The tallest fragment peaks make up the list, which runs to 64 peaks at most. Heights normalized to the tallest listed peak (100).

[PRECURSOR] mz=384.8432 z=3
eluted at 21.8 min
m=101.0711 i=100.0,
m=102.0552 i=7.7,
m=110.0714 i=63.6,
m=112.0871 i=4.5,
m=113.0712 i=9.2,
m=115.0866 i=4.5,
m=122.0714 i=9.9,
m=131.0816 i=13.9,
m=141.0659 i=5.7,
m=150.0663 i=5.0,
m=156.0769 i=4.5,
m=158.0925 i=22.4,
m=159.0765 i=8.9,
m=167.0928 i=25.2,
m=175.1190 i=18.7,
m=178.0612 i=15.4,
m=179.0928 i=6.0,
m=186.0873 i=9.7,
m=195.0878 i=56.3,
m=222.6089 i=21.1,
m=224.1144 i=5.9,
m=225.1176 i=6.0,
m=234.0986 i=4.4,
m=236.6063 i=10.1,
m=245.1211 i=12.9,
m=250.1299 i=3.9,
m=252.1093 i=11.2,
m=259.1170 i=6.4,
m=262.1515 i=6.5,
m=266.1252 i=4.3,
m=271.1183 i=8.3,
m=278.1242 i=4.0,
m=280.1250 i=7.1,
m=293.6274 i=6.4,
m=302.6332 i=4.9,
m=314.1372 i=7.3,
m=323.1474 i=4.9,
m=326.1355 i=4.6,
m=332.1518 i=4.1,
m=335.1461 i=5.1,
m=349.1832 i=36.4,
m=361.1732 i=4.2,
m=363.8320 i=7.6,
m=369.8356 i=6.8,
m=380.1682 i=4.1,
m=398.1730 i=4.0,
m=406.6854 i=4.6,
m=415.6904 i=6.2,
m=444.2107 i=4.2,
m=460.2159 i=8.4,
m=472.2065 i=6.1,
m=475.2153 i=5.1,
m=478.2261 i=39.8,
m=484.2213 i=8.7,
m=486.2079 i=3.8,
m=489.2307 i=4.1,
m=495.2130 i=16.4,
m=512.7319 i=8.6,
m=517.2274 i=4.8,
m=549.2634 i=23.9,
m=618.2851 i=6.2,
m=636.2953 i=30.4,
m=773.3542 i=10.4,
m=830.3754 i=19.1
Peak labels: 101.0711 (a1), 110.0714 (immonium H), 195.0878 (int. GH), 478.2261 (y4), 349.1832 (y3), 636.2953 (y6), 167.0928 (int. GH-CO), 549.2634 (y5), 158.0925 (a2), 830.3754 (y8), 175.1190 (y1), 131.0816 (int. SA-CO), 252.1093 (int. GHG), 773.3542 (y7), 186.0873 (b2), 159.0765 (int. SA), 484.2213 (y9^2), 512.7319 (y10^2), 460.2159 (y4-H2O), 102.0552 (immonium E), 262.1515 (y2), 259.1170 (b5^2), 293.6274 (b6-H2O^2), 618.2851 (y6-H2O), 415.6904 (y8^2), 141.0659 (int. SA-H2O), 475.2153 (y9-H2O^2), 323.1474 (b3), 302.6332 (b6^2), 517.2274 (b5), 406.6854 (y8-H2O^2), 112.0871 (immonium R-NH3), 489.2307 (a5), 380.1682 (b4)
Rank 1: [+57.0215]-AGHGHSAESSR 0.90
PTMs: carbamidomethylation on the N-terminus; Formula: C44H69N19O18; Calculated monoisotopic mass: 1151.5068 Da; Error: +0.8 ppm; Matched intensity: 73%; Protein's organism: Homo sapiens; Observed mass: 1151.508 Da

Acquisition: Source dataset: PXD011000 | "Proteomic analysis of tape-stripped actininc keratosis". Biological source: Homo sapiens. Experimental condition: material: skin stratum corneum (tape strip); clinical group: normal skin. Protein cleavage by trypsin. MS instrument: Q Exactive | fragmentation: HCD.